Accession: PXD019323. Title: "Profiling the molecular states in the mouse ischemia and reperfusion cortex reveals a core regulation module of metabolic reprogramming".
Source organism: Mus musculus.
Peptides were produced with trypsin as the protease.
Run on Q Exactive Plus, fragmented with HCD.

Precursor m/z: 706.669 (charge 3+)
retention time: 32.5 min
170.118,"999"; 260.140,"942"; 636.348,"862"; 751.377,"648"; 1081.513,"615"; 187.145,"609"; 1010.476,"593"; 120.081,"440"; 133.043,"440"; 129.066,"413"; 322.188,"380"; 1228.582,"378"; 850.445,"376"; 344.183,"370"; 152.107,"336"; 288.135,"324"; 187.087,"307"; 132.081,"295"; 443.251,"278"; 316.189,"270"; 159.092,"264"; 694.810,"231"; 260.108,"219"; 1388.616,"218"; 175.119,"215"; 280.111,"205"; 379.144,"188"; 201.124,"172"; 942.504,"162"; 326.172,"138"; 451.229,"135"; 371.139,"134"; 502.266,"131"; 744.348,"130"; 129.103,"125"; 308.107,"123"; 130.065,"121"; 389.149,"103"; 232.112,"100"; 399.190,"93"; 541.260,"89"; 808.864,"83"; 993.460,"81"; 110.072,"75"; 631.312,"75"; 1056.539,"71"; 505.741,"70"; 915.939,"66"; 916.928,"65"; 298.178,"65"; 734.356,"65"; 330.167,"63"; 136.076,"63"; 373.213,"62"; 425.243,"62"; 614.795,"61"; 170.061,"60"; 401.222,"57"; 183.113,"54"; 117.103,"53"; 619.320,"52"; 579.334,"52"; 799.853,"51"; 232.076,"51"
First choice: TWK[hydroxyisobutyryl]EVC[Carbamidomethyl]FAC[Carbamidomethyl]VDGKEFR (0.90)
Calculated mass: 2116.9710 Da
Explained intensity: 70%
Measured neutral mass: 2116.985 Da
Order not shown by the fragments: T1-W2, G12-K13
Annotation: 175.119 y1+; 322.188 y2+; 451.229 y3+; 636.348 y5+; 751.377 y6+; 850.445 y7+; 1010.476 y8+; 505.741 y8++; 1081.513 y9+; 541.260 y9++; 1228.582 y10+; 614.795 y10++; 1388.616 y11+; 694.810 y11++; 744.348 y12++; 808.864 y13++; 915.939 y14++; 288.135 b2+; 502.266 b3+; 631.312 b4+; 619.320 y5-NH3+; 734.356 y6-NH3+; 260.140 a2+; 232.076 internal AC[Carbamidomethyl]; 232.112 internal VC[Carbamidomethyl]-CO; 260.108 internal VC[Carbamidomethyl]; 280.111 internal C[Carbamidomethyl]F-CO; 308.107 internal C[Carbamidomethyl]F; 316.189 internal K[hydroxyisobutyryl]E-CO; 326.172 internal K[hydroxyisobutyryl]E-H2O; 344.183 internal K[hydroxyisobutyryl]E; 371.139 internal EVC[Carbamidomethyl]-H2O; 379.144 internal C[Carbamidomethyl]FA; 389.149 internal EVC[Carbamidomethyl]; 401.222 internal WK[hydroxyisobutyryl]; 425.243 internal K[hydroxyisobutyryl]EV-H2O; 443.251 internal K[hydroxyisobutyryl]EV; 120.081 immonium F; 133.043 immonium C(cam); 159.092 immonium W